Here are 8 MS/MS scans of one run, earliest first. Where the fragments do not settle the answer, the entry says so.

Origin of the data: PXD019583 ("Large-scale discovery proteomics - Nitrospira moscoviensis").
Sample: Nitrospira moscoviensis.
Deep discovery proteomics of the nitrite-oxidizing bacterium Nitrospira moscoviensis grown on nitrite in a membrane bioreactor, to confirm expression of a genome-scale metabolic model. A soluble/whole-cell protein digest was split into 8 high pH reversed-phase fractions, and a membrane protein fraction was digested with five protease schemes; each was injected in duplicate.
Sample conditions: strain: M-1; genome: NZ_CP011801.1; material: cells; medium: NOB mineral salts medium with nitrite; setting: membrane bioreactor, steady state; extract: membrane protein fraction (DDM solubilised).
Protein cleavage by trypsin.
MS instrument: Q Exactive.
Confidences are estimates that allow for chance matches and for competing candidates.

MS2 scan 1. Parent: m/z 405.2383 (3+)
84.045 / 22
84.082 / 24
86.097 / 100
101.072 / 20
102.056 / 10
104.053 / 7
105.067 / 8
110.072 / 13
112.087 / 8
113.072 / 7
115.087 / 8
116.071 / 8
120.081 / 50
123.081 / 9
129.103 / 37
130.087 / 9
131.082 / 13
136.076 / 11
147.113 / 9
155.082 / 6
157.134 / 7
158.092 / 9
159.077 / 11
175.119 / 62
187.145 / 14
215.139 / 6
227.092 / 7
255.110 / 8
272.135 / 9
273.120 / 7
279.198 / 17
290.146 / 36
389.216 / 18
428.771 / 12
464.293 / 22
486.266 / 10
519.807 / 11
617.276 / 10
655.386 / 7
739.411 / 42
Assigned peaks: 84.045 -> immonium Q-NH3, 86.097 -> immonium L/I, 101.072 -> immonium Q, 112.087 -> immonium R-NH3, 131.082 -> a2, 158.092 -> y1-NH3, 159.077 -> b2, 175.119 -> y1, 279.198 -> y4²⁺, 428.771 -> y7²⁺, 464.293 -> y8²⁺, 519.807 -> y9-NH3²⁺, 655.386 -> y5-NH3
Proposed sequence: ASQAALDLLRR
Conf.: 0.80

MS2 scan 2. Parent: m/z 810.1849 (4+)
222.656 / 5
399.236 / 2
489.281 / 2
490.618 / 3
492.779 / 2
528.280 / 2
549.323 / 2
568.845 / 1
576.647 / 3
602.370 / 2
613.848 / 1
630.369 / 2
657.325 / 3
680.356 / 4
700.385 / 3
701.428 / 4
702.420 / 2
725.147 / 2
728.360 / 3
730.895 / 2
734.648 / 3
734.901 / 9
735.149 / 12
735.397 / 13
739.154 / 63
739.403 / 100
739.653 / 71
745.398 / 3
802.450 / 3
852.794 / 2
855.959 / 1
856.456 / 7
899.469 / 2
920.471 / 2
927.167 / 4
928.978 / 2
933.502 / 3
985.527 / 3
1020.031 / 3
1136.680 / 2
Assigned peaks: -
Proposed sequence: unassigned

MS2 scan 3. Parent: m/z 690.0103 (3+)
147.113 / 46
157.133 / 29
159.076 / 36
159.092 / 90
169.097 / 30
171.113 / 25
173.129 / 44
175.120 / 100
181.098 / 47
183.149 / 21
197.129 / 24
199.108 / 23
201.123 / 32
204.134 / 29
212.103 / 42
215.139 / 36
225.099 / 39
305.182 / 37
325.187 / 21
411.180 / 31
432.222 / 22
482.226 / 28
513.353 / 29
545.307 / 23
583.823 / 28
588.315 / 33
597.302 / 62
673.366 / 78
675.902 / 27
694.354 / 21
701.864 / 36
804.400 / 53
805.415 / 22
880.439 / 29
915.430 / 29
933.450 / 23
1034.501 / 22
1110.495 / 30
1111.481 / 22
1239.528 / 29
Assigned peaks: -
Proposed sequence: no reliable match

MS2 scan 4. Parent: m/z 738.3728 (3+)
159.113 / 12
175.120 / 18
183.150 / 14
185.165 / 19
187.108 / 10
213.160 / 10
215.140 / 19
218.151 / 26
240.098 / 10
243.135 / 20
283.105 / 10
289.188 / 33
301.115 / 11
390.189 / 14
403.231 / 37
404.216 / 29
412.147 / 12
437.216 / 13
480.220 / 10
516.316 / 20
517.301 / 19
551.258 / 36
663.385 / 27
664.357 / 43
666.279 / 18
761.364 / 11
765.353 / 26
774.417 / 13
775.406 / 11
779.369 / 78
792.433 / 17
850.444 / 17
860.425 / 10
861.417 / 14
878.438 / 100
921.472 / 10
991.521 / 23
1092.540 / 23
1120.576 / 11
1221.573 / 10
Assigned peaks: -
Proposed sequence: no confident match
Some peaks fit a peptide that may have been co-isolated: LGEHNIDVLEGNEQFINAAK, charge 3, m/z 737.71; its peaks: 218.151 -> y2, 289.188 -> y3, 403.231 -> y4, 437.216 -> b4, 516.316 -> y5, 551.258 -> b5, 663.385 -> y6, 779.369 -> b7, 878.438 -> b8, 991.521 -> b9

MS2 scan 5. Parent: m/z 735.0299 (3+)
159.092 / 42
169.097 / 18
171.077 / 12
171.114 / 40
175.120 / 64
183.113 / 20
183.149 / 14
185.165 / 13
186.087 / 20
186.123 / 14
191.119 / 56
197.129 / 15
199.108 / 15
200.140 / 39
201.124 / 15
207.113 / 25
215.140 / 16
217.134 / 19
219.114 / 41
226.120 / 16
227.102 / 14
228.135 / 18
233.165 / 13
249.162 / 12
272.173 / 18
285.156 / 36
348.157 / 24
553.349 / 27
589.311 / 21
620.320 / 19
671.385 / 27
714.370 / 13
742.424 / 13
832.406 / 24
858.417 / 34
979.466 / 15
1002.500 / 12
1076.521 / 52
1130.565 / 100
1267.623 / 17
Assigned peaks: 159.092 -> immonium W, 175.120 -> y1, 226.120 -> GPA internal, 589.311 -> y4, 714.370 -> b6, 832.406 -> y6, 858.417 -> b8, 979.466 -> y7, 1076.521 -> y8
Proposed sequence: MRTPVESGPATPFQDWVER
Conf.: 0.90
Chemical formula: C97H147N27O30S
Organism: Nitrospira moscoviensis
Residues whose order the peaks leave open: M1-E6, S7-G8, P9-T11, Q14-D15, W16-E18

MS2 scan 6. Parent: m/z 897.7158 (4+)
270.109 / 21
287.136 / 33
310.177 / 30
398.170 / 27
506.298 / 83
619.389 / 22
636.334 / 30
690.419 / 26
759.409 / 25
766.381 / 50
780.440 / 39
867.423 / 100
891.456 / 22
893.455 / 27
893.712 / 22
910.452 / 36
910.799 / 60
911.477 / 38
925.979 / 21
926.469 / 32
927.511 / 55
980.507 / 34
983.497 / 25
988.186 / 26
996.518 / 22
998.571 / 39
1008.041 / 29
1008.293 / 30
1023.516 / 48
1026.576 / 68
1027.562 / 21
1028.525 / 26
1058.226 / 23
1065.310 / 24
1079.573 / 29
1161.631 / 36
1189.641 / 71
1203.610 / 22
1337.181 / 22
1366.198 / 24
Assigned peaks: -
Proposed sequence: none found
Some peaks fit a peptide that may have been co-isolated: RPLNVEAFVYPPDAGKTNEIPYGSGLIAIPVYK, charge 4, m/z 897.99; its peaks: 310.177 -> y2, 506.298 -> y4, 690.419 -> y6, 780.440 -> b7, 927.511 -> b8, 1026.576 -> b9, 1189.641 -> b10

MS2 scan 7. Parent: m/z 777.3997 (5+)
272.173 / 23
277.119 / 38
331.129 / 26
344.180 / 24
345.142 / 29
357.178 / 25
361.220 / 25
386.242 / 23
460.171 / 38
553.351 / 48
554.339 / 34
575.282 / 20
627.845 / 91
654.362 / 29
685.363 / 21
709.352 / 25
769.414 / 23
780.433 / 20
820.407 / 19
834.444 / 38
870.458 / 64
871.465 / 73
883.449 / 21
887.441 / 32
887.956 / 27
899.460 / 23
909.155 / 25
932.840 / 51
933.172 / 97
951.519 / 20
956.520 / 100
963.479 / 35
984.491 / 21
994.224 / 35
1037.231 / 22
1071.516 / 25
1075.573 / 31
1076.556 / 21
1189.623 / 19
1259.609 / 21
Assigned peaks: -
Proposed sequence: not identified

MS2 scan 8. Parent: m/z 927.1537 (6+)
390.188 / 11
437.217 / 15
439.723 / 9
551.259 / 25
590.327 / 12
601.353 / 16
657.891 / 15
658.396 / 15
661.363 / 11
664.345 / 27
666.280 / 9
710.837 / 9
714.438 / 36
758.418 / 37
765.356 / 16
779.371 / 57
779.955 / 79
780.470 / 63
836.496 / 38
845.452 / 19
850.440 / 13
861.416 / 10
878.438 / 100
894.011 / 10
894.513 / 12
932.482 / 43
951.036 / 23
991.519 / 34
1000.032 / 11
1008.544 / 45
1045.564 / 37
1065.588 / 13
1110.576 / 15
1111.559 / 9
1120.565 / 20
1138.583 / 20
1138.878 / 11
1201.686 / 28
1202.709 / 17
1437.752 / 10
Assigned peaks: -
Proposed sequence: none found